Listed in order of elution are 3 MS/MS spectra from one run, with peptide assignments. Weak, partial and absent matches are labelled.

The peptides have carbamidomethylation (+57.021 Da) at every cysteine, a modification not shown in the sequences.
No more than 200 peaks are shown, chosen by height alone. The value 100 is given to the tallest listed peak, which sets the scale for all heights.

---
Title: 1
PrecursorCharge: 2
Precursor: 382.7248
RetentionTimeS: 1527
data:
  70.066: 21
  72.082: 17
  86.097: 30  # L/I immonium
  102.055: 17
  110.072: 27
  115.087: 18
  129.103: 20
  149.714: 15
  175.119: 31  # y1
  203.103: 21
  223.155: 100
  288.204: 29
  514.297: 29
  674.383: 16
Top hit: KFLSGGR (45%)

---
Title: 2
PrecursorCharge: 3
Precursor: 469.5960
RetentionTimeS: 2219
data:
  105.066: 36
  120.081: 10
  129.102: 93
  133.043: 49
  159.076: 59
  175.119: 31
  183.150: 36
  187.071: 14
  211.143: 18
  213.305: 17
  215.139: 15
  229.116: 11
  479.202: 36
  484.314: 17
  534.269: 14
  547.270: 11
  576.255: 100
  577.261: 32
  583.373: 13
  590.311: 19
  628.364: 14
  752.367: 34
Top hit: unassigned

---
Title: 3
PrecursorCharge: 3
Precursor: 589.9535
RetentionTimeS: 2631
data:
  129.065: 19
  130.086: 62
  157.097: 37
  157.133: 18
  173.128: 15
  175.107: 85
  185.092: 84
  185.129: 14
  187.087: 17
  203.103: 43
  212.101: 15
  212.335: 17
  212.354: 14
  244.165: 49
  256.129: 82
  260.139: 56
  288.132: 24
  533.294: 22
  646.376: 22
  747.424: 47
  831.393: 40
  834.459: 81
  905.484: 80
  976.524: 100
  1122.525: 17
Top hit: none found

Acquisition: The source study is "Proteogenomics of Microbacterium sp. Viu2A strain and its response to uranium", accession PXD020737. The sample comes from Microbacterium sp. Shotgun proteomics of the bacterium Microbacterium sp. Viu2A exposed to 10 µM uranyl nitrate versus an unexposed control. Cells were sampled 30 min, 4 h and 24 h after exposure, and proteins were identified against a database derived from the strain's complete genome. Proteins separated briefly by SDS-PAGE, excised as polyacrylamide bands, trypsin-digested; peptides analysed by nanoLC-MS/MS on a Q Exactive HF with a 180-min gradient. Experimental condition: strain: Viu2A. The protein sample was treated with trypsin for digestion. Acquisition instrument: Q Exactive HF.